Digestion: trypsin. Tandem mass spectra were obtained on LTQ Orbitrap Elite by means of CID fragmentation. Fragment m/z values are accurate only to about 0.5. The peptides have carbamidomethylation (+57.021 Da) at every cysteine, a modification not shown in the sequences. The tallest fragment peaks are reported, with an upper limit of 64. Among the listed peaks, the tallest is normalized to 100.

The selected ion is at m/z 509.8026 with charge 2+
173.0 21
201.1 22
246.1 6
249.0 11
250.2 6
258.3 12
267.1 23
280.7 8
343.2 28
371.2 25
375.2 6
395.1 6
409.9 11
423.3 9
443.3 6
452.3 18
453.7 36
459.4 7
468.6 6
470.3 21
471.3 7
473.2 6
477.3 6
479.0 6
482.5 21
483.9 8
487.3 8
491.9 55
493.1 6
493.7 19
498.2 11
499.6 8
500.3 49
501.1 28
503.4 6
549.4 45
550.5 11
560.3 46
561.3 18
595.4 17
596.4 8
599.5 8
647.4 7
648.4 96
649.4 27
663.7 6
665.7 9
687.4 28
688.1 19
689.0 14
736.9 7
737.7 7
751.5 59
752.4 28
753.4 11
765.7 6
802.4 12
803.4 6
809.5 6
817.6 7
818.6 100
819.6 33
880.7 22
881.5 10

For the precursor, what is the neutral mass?
It is 1017.591 Da, since (m/z − 1.00728) × 2 gives that value.

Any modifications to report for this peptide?
Reportable modification: yes; a heavy SILAC label on K10.

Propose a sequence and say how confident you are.
1) TVGIVGNQPK(+6)	99%

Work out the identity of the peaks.
- a2, 173.0
- b2, 201.1
- b3, 258.3
- a4, 343.2
- b4, 371.2
- y8^2, 409.9
- b5-18, 452.3
- y9^2, 459.4
- b5, 470.3
- b5+i, 471.3
- y5, 549.4
- y5+i, 550.5
- y6, 648.4
- y6+i, 649.4
- b8-18, 751.5
- y8, 818.6
- y8+i, 819.6

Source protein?
Propionyl-CoA carboxylase beta chain, mitochondrial (PCCB, P05166), residues 351 to 360.

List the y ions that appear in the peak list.
y5, y6, y8 and y9.

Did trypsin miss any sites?
No missed sites.